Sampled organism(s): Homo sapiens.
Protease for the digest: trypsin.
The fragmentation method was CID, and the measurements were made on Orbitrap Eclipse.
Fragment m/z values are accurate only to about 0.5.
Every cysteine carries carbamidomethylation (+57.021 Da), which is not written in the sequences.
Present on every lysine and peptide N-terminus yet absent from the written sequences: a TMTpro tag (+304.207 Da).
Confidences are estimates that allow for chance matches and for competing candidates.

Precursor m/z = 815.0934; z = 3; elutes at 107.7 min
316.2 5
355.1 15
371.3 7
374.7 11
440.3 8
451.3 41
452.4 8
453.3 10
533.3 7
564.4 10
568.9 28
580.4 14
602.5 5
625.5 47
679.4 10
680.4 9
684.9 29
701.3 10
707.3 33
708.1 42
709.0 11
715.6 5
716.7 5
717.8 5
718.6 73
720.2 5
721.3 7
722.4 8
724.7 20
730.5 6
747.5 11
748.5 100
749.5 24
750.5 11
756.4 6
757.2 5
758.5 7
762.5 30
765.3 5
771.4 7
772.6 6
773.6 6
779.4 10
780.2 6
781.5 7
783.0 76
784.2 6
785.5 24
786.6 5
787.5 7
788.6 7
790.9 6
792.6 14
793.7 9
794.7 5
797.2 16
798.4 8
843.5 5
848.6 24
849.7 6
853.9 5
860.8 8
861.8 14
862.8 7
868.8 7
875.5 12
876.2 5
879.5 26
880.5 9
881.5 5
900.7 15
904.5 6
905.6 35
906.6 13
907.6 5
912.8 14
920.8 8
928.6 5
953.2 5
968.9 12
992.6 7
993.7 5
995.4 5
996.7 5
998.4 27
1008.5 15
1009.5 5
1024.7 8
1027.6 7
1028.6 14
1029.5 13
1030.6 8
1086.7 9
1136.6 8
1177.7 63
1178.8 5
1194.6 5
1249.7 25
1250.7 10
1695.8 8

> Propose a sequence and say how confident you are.
GMWASLDALWEMPAEK (confidence 0.99)

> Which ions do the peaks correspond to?
451.3  y1
580.4  y2
748.5  y4
374.7  y4^2
879.5  y5
440.3  y5^2
1008.5  y6
1194.6  y7
747.5  y10^2
679.4  b3
1136.6  b8
568.9  b8^2
1249.7  b9
625.5  b9^2
718.6  b10^2
783.0  b11^2
1695.8  b12
848.6  b12^2
730.5  y4-H2O
722.4  a4
452.4  y1+i
749.5  y4+i
880.5  y5+i
1009.5  y6+i
1250.7  b9+i